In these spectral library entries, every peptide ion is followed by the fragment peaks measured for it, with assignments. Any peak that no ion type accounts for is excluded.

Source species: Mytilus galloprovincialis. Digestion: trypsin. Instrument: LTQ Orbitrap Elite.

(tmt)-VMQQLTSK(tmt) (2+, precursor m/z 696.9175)
```
[230.170,100] [intact tag]
[301.244,25] [a1]
[329.239,32] [b1]
[376.276,15] [y1]
[463.308,12] [y2]
[560.344,7] [a3]
[564.356,21] [y3]
[588.338,20] [b3]
[677.438,14] [y4]
[688.404,7] [parent-NH3(2+)]
[716.396,29] [b4]
[805.499,11] [y5]
[829.482,18] [b5]
[930.529,17] [b6]
[933.554,11] [y6]
[1064.601,28] [y7]
[1392.825,10] [parent]
```
Reliability: very strong, 99%

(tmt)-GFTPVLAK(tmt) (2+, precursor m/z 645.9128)
```
[230.170,84] [intact tag]
[287.192,36] [b1]
[376.276,35] [y1]
[406.264,40] [a2]
[434.259,63] [b2]
[447.313,43] [y2]
[507.314,41] [a3]
[517.298,9] [b3-H2O]
[535.308,92] [b3]
[560.397,54] [y3]
[659.464,12] [y4]
[703.434,30] [a5]
[731.430,53] [b5]
[756.519,100] [y5]
[844.512,41] [b6]
[857.563,16] [y6]
[915.550,15] [b7]
```
Reliability: very strong, 99%

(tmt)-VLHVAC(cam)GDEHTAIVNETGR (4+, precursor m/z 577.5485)
```
[102.055,5] [imm E]
[110.071,100] [imm H]
[158.093,5] [y1-NH3]
[175.120,7] [y1]
[230.170,13] [intact tag]
[301.244,8] [a1]
[329.239,16] [b1]
[333.088,6] [int. C(cam)GD]
[333.189,10] [y3]
[404.121,5] [int. AC(cam)GD]
[442.323,52] [b2]
[551.387,7] [a3]
[559.247,6] [y5-NH3]
[579.381,36] [b3]
[675.343,32] [y6]
[749.487,13] [b5]
[788.428,28] [y7]
[859.464,33] [y8]
[960.507,30] [y9]
```
Reliability: very strong, 99%

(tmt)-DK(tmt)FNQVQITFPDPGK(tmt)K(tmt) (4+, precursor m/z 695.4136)
```
[120.081,33] [imm F]
[230.170,100] [intact tag]
[376.276,37] [y1]
[444.307,22] [y4(2+)]
[595.853,9] [b6(2+)]
[659.881,11] [b7(2+)]
[790.553,10] [y3]
[887.608,83] [y4]
[1063.624,13] [a5]
[1091.622,29] [b5]
[1099.690,52] [y6]
[1190.683,26] [b6]
[1318.736,16] [b7]
[1347.796,12] [y8]
```
Reliability: very strong, 99%

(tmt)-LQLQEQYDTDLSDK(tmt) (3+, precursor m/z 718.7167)
```
[230.171,100] [intact tag]
[376.276,61] [y1]
[471.314,63] [b2]
[491.302,40] [y2]
[578.336,78] [y3]
[584.394,83] [b3]
[712.457,77] [b4]
[841.496,60] [b5]
```
Reliability: very strong, 99%